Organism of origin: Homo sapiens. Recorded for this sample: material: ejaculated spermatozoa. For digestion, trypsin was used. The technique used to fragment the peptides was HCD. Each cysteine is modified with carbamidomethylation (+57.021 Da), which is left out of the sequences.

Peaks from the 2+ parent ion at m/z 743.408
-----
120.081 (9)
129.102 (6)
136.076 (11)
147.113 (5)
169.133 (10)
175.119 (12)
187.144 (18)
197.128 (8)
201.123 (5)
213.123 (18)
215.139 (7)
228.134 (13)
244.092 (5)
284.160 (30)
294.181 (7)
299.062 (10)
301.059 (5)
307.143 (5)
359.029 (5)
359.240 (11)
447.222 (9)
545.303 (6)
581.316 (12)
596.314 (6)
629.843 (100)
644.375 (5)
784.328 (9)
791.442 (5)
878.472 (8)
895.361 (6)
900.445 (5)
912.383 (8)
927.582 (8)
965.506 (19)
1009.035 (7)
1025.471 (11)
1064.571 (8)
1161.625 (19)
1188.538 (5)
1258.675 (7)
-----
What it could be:
1. LNPPVSSFVADIAR, firm, 99%
PTMs: none
Calculated mass: 1484.7987 Da
Order not fixed by the main ion series: L1-N2, A10-D11, I12-A13
Fragment ions: 629.843 = y12 2+; 284.160 = int. PVS; 965.506 = y9; 1161.625 = y11; 228.134 = b2; 175.119 = y1; 581.316 = y11 2+; 359.240 = y3; 169.133 = int. PV-CO; 120.081 = immonium F; 1064.571 = y10; 878.472 = y8; 197.128 = int. PV; 294.181 = int. PPV; 1258.675 = y12; 545.303 = y5; 644.375 = y6; 791.442 = y7